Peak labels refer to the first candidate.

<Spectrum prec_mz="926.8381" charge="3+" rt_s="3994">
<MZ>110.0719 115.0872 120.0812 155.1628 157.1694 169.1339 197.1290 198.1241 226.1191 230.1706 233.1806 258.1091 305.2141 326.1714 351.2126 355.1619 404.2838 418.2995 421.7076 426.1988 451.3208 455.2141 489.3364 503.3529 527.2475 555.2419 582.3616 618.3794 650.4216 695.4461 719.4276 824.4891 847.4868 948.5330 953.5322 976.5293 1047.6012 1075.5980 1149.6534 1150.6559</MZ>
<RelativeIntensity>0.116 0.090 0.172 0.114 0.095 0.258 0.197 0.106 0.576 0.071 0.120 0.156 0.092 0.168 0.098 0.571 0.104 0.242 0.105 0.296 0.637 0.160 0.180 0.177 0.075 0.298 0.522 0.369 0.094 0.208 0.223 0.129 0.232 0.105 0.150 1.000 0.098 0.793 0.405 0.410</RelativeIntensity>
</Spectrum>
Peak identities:
| m/z | ion |
|---|---|
| 451.3208 | y1 |
| 582.3616 | y2 |
| 695.4461 | y3 |
| 824.4891 | y4 |
| 953.5322 | y5 |
| 1149.6534 | y7 |
| 418.2995 | b1 |
| 489.3364 | b2 |
| 618.3794 | b3 |
| 719.4276 | b4 |
| 847.4868 | b5 |
| 976.5293 | b6 |
| 1075.5980 | b7 |
| 948.5330 | a6 |
| 1047.6012 | a7 |
| 169.1339 | int. VP-CO |
| 197.1290 | int. VP |
| 198.1241 | int. PQ-CO |
| 226.1191 | int. PQ |
| 258.1091 | int. QE |
| 326.1714 | int. EVP |
| 355.1619 | int. PQE |
| 426.1988 | int. PQEA |
| 455.2141 | int. EPVE |
| 555.2419 | int. PQEAE |
| 305.2141 | intact tag |
| 1150.6559 | y7 M+1 |
Suggested sequence: (+304.21)-LAETQEVPQEAEPVEELMK(+304.21)
Probability: 99%
Modifications: a TMTpro tag on the N-terminus and a TMTpro tag on K19 | Calculated monoisotopic mass: 2777.4654 Da | Bond coverage: 13 of 18 | Taxon: Mus musculus | Residues whose order the peaks leave open: P8-E12, P13-V14

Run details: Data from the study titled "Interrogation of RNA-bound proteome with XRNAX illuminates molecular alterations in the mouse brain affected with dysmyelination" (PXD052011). Sample source (organism): Mus musculus. The sample: material: whole brain. Protein cleavage by trypsin. Which instrument and fragmentation? Q Exactive HF-X and HCD.